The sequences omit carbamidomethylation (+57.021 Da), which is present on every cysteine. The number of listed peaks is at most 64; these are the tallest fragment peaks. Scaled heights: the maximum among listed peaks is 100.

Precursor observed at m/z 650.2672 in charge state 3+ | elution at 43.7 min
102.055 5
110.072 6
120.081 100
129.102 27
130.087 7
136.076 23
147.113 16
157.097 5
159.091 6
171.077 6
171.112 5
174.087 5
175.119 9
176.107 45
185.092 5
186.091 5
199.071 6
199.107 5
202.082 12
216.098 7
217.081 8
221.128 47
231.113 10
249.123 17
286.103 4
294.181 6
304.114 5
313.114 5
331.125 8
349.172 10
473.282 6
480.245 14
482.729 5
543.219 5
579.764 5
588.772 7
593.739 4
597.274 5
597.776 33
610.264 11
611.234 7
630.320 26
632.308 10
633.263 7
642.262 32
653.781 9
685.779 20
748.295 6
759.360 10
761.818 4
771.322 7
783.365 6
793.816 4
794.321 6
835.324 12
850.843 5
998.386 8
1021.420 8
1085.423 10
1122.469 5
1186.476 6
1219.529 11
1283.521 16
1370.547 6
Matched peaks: immonium F = 120.081, a2 = 221.128, y11++ = 642.262, y1-H2O = 129.102, immonium Y = 136.076, y12++ = 685.779, b2 = 249.123, y1 = 147.113, y11 = 1283.521, internal NS = 202.082, y7 = 835.324, y11-CH4SO++ = 610.264, y11-CH4SO = 1219.529, y9 = 1085.423, y3 = 349.172, b2-H2O = 231.113, y12-CH4SO++ = 653.781, internal NSE = 331.125, internal SE = 217.081, y8 = 998.386, y9-CH4SO = 1021.420, internal TN = 216.098, y5 = 611.234, y7-CH4SO = 771.322, y11-H2O++ = 633.263, y1-NH3 = 130.087, y10 = 1186.476, immonium H = 110.072, y6 = 748.295, y14++ iso1 = 794.321, internal SE-H2O = 199.071, y12 = 1370.547, y15++ = 850.843, internal NSE-H2O = 313.114, internal SP-CO = 157.097, immonium E = 102.055, internal NS-CO = 174.087, internal SP = 185.092, internal PT = 199.107, internal PT-CO = 171.112, internal SES = 304.114, y9++ = 543.219, y10-CH4SO = 1122.469, y14-CH4SO++ = 761.818, y14++ = 793.816, internal SES-H2O = 286.103, y10++ = 593.739
Candidates, best first:
1. FTNSESPTSYSHM[+15.9949]DSDK (prob. 99%)
Modifications: oxidation on M13; Molecular formula: C80H117N21O34S; Mass error: +0.3 ppm; Bond coverage: 12 of 16; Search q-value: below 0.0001; From protein: Torsin-1A-interacting protein 2 (Tor1aip2, Q8BYU6); Taxon: Mus musculus; Measured neutral mass: 1947.780 Da; Order taken from the database: F1-T2, S4-E5, M13-D14, S15-D16

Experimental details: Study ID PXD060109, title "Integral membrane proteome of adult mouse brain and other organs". The sample derives from Mus musculus. Sample details: genotype: wild type; material: intestine; extract: integral membrane fraction (carbonate-extracted); time: adult. Protease for the digest: trypsin.